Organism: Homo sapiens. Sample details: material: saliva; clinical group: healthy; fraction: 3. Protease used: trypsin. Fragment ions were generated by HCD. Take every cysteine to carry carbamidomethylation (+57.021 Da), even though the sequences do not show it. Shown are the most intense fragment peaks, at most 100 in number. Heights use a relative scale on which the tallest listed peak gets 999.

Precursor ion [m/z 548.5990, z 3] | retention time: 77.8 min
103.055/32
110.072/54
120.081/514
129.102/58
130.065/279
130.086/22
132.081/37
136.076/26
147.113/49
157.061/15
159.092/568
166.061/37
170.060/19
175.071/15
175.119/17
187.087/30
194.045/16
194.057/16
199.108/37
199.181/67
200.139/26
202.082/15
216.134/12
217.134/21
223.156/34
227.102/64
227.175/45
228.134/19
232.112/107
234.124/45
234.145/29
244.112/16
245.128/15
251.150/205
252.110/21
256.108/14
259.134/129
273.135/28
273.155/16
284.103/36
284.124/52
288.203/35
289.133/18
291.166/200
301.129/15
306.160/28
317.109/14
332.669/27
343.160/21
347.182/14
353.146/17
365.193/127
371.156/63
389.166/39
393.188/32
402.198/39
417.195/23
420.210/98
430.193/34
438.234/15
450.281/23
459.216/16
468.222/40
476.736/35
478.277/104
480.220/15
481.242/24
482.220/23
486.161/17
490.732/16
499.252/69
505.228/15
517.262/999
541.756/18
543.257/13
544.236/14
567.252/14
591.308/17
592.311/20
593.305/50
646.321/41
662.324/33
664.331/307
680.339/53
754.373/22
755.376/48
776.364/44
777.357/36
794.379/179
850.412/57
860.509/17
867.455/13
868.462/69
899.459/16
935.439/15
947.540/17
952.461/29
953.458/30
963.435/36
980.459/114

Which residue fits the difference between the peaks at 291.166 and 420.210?
Peak-to-peak difference 129.044; matches glutamate (E), residue mass 129.043.

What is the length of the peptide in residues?
Peptide length = 14 residues.

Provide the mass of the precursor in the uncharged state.
1642.775 Da; that is (m/z − 1.00728) times 3.

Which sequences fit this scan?
LHNLN[Deamidated]SNWFPEGSK [very high]

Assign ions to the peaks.
y1 147.113, y2 234.145, y3 291.166, y4 420.210, y5 517.262, y5^2+ 259.134, y6 664.331, y6^2+ 332.669, y7 850.412, b2 251.150, b3 365.193, b4 478.277, b5 593.305, b6 680.339, b7 794.379, b8 980.459, b8^2+ 490.732, y1-H2O 129.102, y1-NH3 130.086, y2-H2O 216.134, y3-H2O 273.155, y4-H2O 402.198, y5-H2O 499.252, y6-H2O 646.321, y7-NH3^2+ 417.195, b3-H2O 347.182, b6-H2O 662.324, b7-H2O 776.364, b7-NH3 777.357, b8-NH3 963.435, b8-NH3^2+ 482.220, a2 223.156, a4 450.281, a8 952.461, int PE-CO 199.108, int NL-CO 200.139, int SN 202.082, int FP-CO 217.134, int PE 227.102, int NL 228.134, int FP 245.128, int HN 252.110, int NW-CO 273.135, int PEG 284.124, int NW 301.129, int N[Deamidated]SN 317.109, int NLN[Deamidated] 343.160, int PEGS 371.156, int NLN[Deamidated]S 430.193, int HNLN[Deamidated] 480.220, imm(H) 110.072, imm(F) 120.081, imm(W) 159.092, a8 isotope 953.458